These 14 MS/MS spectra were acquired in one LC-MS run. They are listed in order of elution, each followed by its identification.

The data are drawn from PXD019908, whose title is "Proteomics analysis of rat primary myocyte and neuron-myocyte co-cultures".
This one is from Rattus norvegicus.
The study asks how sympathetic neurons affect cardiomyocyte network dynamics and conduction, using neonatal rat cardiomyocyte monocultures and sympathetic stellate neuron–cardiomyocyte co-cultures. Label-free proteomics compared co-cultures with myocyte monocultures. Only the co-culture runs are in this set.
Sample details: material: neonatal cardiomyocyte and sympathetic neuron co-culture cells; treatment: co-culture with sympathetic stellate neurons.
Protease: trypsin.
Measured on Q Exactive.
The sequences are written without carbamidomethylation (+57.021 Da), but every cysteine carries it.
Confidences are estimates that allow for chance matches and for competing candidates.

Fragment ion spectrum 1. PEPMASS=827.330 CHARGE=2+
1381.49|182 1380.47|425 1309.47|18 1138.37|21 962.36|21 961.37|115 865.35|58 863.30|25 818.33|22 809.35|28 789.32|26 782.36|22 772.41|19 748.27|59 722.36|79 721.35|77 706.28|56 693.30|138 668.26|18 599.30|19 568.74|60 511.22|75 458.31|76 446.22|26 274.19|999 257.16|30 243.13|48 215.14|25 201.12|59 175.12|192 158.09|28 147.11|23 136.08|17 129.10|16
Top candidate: IECDDRGDGSCDVR [99%]
Cleavages seen: 7 of 13
Identified fragments: {"y1-NH3+": 158.09, "y1+": 175.12, "a2+": 215.14, "b2+": 243.13, "y2-NH3+": 257.16, "y2+": 274.19, "y9++": 511.22, "y10++": 568.74, "y6+": 693.30, "y12++": 706.28, "b6+": 789.32, "p-H2O++": 818.33, "y8+": 865.35, "b8+": 961.37, "b12+": 1380.47}

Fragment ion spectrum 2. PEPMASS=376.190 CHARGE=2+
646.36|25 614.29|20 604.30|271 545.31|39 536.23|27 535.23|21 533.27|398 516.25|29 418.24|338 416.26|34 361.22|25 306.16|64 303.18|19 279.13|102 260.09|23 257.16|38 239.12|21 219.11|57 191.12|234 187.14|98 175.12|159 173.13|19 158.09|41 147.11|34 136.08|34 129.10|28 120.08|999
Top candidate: FADGSVR [99%]
Cleavages seen: 5 of 6
Identified fragments: {"immonium F": 120.08, "y1-NH3+": 158.09, "y1+": 175.12, "a2+": 191.12, "b2+": 219.11, "y2-NH3+": 257.16, "DGS internal": 260.09, "y3+": 361.22, "y4+": 418.24, "y5+": 533.27, "y6+": 604.30}

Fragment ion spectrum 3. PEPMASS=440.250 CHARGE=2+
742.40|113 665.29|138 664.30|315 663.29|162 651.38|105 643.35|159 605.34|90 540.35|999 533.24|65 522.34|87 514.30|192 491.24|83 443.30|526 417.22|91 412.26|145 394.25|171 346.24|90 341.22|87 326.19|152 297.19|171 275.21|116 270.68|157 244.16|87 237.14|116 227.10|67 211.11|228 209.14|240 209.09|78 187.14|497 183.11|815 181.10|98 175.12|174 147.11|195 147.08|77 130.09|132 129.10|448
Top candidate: [Gln->pyro-Glu]-QVEPPAKK [99%]
Cleavages seen: 6 of 7
Identified fragments: {"y1-H2O+": 129.10, "y1-NH3+": 130.09, "y1+": 147.11, "a2+": 183.11, "EP-H2O internal": 209.09, "b2+": 211.11, "EP internal": 227.10, "y5++": 270.68, "y2+": 275.21, "PAK internal": 297.19, "y6-H2O++": 326.19, "y3+": 346.24, "PPAK internal": 394.25, "y4+": 443.30, "y5+": 540.35, "y6-H2O+": 651.38}

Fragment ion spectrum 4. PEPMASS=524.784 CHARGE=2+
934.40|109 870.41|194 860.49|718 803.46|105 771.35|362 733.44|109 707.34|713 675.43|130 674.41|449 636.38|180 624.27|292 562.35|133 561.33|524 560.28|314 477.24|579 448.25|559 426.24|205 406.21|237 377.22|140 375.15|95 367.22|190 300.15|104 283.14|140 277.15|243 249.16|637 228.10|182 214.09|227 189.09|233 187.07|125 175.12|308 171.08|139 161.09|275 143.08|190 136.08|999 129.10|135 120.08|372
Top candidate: STGELLATTR [99%]
Cleavages seen: 7 of 9
Identified fragments: {"a2+": 161.09, "b2-H2O+": 171.08, "y1+": 175.12, "b2+": 189.09, "b3-H2O+": 228.10, "GEL internal": 300.15, "b4+": 375.15, "y3+": 377.22, "y4+": 448.25, "y5+": 561.33, "y6+": 674.41, "y7+": 803.46, "y8+": 860.49}

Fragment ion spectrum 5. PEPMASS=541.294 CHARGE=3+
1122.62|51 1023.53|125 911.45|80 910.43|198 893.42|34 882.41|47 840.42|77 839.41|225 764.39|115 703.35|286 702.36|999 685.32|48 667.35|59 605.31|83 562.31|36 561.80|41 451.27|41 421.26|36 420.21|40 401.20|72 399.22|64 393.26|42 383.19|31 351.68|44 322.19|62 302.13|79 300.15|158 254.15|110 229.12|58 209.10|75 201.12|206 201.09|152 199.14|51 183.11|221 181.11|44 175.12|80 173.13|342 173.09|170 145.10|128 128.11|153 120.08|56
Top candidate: VTAEVVLAHPGGGSTAR [99%]
Cleavages seen: 9 of 16
Identified fragments: {"TA-CO internal": 145.10, "TA internal": 173.09, "a2+": 173.13, "y1+": 175.12, "AH-CO internal": 181.11, "b2-H2O+": 183.11, "VV internal": 199.14, "AE internal": 201.09, "b2+": 201.12, "AH internal": 209.10, "EV internal": 229.12, "b3-H2O+": 254.15, "AEV internal": 300.15, "TAE internal": 302.13, "LAH internal": 322.19, "y8++": 351.68, "b4-H2O+": 383.19, "AEVV internal": 399.22, "b4+": 401.20, "y9++": 420.21, "VLAH internal": 421.26, "y12++": 561.80, "y7+": 605.31, "y14-NH3++": 667.35, "y8-NH3+": 685.32, "y8+": 702.36, "y9+": 839.41, "y10-NH3+": 893.42, "y10+": 910.43, "y11+": 1023.53, "y12+": 1122.62}

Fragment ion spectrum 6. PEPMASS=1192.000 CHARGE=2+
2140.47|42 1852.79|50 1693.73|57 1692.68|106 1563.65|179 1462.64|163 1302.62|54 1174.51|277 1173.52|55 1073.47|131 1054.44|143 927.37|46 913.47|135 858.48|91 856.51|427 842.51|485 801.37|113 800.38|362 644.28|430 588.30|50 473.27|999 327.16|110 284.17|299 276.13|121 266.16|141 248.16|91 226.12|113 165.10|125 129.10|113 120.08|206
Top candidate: FQGPTCETCQTCLGVCAEHK [90%]
Cleavages seen: 9 of 19
Identified fragments: {"immonium F": 120.08, "y1-H2O+": 129.10, "y2-H2O+": 266.16, "b2+": 276.13, "y2+": 284.17, "y5+": 644.28, "y7+": 800.38, "y8+": 913.47, "y18++": 1054.44, "y9+": 1073.47, "y10+": 1174.51, "y12+": 1462.64, "y13+": 1563.65}

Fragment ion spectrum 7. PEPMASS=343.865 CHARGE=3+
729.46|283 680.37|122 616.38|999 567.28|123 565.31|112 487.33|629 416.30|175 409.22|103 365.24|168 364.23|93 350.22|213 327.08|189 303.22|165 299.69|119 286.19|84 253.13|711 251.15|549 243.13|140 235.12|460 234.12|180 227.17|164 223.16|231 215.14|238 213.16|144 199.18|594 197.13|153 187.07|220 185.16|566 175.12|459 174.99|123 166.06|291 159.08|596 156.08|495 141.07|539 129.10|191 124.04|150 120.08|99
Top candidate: NWIEALRK [99%]
Cleavages seen: 5 of 7
Identified fragments: {"y1-H2O+": 129.10, "y2-NH3+": 286.19, "y5-H2O++": 299.69, "y2+": 303.22, "y6++": 365.24, "y3+": 416.30, "y4+": 487.33, "y5+": 616.38, "y6+": 729.46}

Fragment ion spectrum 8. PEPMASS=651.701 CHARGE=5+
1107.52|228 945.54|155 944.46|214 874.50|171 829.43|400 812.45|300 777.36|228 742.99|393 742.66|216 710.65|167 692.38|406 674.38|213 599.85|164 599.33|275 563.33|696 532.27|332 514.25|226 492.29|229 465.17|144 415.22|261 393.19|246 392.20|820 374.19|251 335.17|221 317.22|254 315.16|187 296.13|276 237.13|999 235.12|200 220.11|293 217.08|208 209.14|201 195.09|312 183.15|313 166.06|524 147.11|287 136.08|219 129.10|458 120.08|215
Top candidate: VHHGTPLSEAPHDDAHGNFQYDHEAFLGR [90%]
Cleavages seen: 12 of 28
Identified fragments: {"immonium F": 120.08, "immonium Y": 136.08, "HG internal": 195.09, "a2+": 209.14, "SE internal": 217.08, "PH internal": 235.12, "b2+": 237.13, "HGT internal": 296.13, "b6++": 315.16, "b3+": 374.19, "b8++": 415.22, "PHDD internal": 465.17, "y4+": 492.29, "b5-H2O+": 514.25, "b5+": 532.27, "y5+": 563.33, "y6+": 692.38, "y19+++": 742.66, "y19+++ isotope": 742.99, "y13++": 777.36, "b8+": 829.43, "y8+": 944.46, "y9+": 1107.52}

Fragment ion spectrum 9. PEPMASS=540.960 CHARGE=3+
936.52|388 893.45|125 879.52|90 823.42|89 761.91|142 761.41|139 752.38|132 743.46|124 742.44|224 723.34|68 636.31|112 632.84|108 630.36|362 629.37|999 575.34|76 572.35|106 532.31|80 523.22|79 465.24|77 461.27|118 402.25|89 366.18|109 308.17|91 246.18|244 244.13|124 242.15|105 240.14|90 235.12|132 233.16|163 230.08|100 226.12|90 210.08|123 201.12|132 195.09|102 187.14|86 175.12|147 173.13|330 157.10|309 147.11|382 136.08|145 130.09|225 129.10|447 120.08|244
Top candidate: VGSLDNVGHLPAGGTVK [99%]
Cleavages seen: 11 of 16
Identified fragments: {"a2+": 129.10, "y1-NH3+": 130.09, "y1+": 147.11, "b2+": 157.10, "SL-CO internal": 173.13, "GH internal": 195.09, "SL internal": 201.12, "b3-H2O+": 226.12, "DN internal": 230.08, "b3+": 244.13, "y2+": 246.18, "y5+": 461.27, "y6+": 532.31, "y7+": 629.37, "y13++": 632.84, "y8+": 742.44, "y16++": 761.41, "y16++ isotope": 761.91, "y10+": 936.52}

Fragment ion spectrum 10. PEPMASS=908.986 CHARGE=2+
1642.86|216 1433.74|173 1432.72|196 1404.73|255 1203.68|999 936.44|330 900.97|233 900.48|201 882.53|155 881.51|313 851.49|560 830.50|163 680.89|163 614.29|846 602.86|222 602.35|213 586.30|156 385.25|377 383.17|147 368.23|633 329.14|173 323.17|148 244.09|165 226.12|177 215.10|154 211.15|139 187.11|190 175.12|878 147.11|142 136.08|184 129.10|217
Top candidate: DVNERPPQPQASIPLR [90%]
Cleavages seen: 7 of 15
Identified fragments: {"y1+": 175.12, "a2+": 187.11, "IP internal": 211.15, "b2+": 215.10, "PQ internal": 226.12, "NE internal": 244.09, "PPQ internal": 323.17, "b3+": 329.14, "y3-NH3+": 368.23, "y3+": 385.25, "a5+": 586.30, "y11++": 602.35, "y11++ isotope": 602.86, "b5+": 614.29, "y15++": 851.49, "y8+": 881.51, "p-NH3++": 900.48, "b8+": 936.44, "y11+": 1203.68, "b13+": 1432.72, "b15+": 1642.86}

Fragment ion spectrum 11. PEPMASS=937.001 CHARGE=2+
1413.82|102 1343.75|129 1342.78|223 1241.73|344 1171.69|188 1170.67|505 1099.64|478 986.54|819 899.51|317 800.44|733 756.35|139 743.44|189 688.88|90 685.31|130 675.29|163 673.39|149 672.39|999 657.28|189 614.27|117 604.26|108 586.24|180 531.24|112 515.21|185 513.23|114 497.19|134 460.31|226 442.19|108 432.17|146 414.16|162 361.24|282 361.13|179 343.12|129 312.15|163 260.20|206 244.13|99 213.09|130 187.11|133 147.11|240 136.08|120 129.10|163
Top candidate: VSGTDATAALSVGAPDVTLK [99%]
Cleavages seen: 15 of 19
Identified fragments: {"y1-H2O+": 129.10, "y1+": 147.11, "b2+": 187.11, "PD internal": 213.09, "b3+": 244.13, "y2+": 260.20, "PDV internal": 312.15, "SGTD internal": 361.13, "y3+": 361.24, "b5-H2O+": 442.19, "y4+": 460.31, "b6-H2O+": 513.23, "b6+": 531.24, "b7-H2O+": 614.27, "y6+": 672.39, "b8-H2O+": 685.31, "y7+": 743.44, "b9-H2O+": 756.35, "y8+": 800.44, "y9+": 899.51, "y10+": 986.54, "y11+": 1099.64, "y12+": 1170.67, "y13+": 1241.73, "y14+": 1342.78}

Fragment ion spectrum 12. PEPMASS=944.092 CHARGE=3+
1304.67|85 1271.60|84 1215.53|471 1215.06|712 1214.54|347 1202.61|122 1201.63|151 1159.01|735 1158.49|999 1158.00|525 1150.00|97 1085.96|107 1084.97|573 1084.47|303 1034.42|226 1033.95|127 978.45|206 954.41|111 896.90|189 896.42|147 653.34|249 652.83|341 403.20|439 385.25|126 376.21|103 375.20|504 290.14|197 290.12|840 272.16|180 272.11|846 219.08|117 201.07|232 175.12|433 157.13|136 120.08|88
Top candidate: MSAIIFTCDENEDIGRPEVFSEDR [90%]
Cleavages seen: 11 of 23
Identified fragments: {"immonium F": 120.08, "y1+": 175.12, "b2-H2O+": 201.07, "b2+": 219.08, "b3-H2O+": 272.11, "b3+": 290.12, "y2+": 290.14, "a4+": 375.20, "SAII internal": 385.25, "b4+": 403.20, "y11++": 652.83, "y15++": 896.42, "y8+": 978.45, "y17++": 1033.95, "y18++": 1084.47, "y18++ isotope": 1084.97, "y19++": 1158.00, "y20++": 1214.54, "y11+": 1304.67}

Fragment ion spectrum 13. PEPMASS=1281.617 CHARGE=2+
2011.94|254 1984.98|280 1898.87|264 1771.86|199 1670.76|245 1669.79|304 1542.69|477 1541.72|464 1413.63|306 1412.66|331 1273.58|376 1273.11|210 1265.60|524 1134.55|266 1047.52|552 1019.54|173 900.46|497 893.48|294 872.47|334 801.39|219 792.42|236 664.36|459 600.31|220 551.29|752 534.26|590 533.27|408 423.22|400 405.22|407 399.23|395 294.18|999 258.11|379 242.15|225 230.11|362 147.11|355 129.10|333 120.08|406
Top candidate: RLEGGSSNVFSMFEQTQIQEFK [99%]
Cleavages seen: 16 of 21
Identified fragments: {"immonium F": 120.08, "y1-H2O+": 129.10, "y1+": 147.11, "QT internal": 230.11, "QI internal": 242.15, "EQ internal": 258.11, "y2+": 294.18, "b3+": 399.23, "y3+": 423.22, "y4-H2O+": 533.27, "y4-NH3+": 534.26, "y4+": 551.29, "b6+": 600.31, "y5+": 664.36, "y6+": 792.42, "b8+": 801.39, "y7+": 893.48, "b9+": 900.46, "b10+": 1047.52, "b11+": 1134.55, "b12+": 1265.60, "p-NH3++": 1273.11, "b13+": 1412.66, "b14+": 1541.72, "b15+": 1669.79, "b17+": 1898.87, "b18+": 2011.94}

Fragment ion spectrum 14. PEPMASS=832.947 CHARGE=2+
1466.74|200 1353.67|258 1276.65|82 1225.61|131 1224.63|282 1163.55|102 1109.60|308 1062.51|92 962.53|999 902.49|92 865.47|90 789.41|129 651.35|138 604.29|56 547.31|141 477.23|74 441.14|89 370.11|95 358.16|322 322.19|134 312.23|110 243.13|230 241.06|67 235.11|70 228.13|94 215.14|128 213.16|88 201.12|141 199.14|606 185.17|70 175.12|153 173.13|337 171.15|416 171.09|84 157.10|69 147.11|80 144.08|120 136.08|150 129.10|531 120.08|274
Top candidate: VVLEDFPTISLEFR [99%]
Cleavages seen: 9 of 13
Identified fragments: {"immonium F": 120.08, "a2+": 171.15, "IS-CO internal": 173.13, "y1+": 175.12, "VL-CO internal": 185.17, "b2+": 199.14, "IS internal": 201.12, "VL internal": 213.16, "TI internal": 215.14, "LE internal": 243.13, "b3+": 312.23, "y2+": 322.19, "LED internal": 358.16, "SLEF internal": 477.23, "y5+": 651.35, "y7+": 865.47, "y8+": 962.53, "y9+": 1109.60, "y10+": 1224.63, "y11+": 1353.67, "y12+": 1466.74}